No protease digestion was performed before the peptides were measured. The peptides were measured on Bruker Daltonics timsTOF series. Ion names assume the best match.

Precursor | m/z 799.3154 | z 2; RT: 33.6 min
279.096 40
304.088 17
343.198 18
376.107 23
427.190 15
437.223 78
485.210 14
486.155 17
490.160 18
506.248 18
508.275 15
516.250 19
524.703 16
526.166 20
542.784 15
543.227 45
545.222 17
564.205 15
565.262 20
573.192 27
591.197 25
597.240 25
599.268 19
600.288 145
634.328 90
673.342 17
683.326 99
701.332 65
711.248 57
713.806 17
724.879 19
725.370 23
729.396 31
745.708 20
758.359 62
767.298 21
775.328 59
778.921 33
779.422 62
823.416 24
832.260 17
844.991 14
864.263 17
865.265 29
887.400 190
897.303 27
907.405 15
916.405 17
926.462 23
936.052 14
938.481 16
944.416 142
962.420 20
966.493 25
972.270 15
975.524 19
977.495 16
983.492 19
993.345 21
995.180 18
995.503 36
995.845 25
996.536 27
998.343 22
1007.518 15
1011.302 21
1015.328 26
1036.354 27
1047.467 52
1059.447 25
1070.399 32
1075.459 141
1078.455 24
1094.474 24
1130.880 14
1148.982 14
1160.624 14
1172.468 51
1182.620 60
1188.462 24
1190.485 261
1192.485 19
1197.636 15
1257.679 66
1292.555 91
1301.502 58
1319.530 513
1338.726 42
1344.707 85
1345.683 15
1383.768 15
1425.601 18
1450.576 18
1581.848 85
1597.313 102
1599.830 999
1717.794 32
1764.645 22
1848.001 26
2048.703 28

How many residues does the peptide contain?
The peptide is 13 residues long.

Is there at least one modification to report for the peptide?
No modification to report.

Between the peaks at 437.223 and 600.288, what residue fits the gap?
The gap is 163.065, which matches tyrosine (Y), residue mass 163.063.

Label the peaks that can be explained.
279.10,y2 +ME
711.25,y6
897.30,y8 +GE
998.34,y9 +T
437.22,b3 +LHW
600.29,b4 +Y
701.33,b5 +T
758.36,b6 +G
887.40,b7 +E
944.42,b8 +G
1075.46,b9 +M
1190.49,b10 +D
1319.53,b11 +E
1450.58,b12 +M
683.33,b5-H2O
1172.47,b10-H2O
1301.50,b11-H2O
673.34,a5
1047.47,a9

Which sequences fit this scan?
LHWYTGEGMDEME
Conf.: confident

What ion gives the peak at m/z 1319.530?
The peak at m/z 1319.530 is the ion b11, which here means the first 11 residues (LHWYTGEGMDE), charge 1+.